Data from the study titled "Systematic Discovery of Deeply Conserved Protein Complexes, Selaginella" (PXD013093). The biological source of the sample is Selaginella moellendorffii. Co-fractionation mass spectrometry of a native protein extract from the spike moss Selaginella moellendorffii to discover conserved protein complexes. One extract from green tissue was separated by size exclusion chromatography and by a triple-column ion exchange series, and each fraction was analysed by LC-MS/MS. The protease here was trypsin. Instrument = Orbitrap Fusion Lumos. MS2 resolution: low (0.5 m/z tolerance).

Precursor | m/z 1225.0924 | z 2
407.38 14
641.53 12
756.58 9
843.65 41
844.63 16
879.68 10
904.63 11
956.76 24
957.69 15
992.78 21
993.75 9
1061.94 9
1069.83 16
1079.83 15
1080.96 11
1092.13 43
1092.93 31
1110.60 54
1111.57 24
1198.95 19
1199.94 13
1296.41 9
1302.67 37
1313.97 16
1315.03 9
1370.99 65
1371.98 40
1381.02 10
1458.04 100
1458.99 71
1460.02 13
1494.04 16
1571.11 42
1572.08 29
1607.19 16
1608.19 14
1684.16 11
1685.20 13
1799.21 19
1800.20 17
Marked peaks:
- 641.53: y5+
- 756.58: y6+
- 843.65: y7+
- 844.63: y7+ 13C
- 879.68: b7+
- 956.76: y8+
- 957.69: y8+ 13C
- 992.78: b8+
- 993.75: b8+ 13C
- 1061.94: b9-H2O+
- 1069.83: y9+
- 1079.83: b9+
- 1080.96: b9+ 13C
- 1198.95: y10+
- 1199.94: y10+ 13C
- 1313.97: y11+
- 1315.03: y11+ 13C
- 1370.99: y12+
- 1371.98: y12+ 13C
- 1381.02: b12+
- 1458.04: y13+
- 1458.99: y13+ 13C
- 1494.04: b13+
- 1571.11: y14+
- 1572.08: y14+ 13C
- 1607.19: b14+
- 1608.19: b14+ 13C
- 1684.16: y15+
- 1685.20: y15+ 13C
- 1799.21: y16+
- 1800.20: y16+ 13C
Potential peptides: {"M(ox)LVYQDLLSGDELLSDSFPYK": "99%"}
Modifications: oxidation on M1
Mass error: -2.8 ppm
Share of listed intensity explained: 76%
Cleavages seen: 12 of 20
Protein's organism: Selaginella moellendorffii
Neutral mass: 2448.170 Da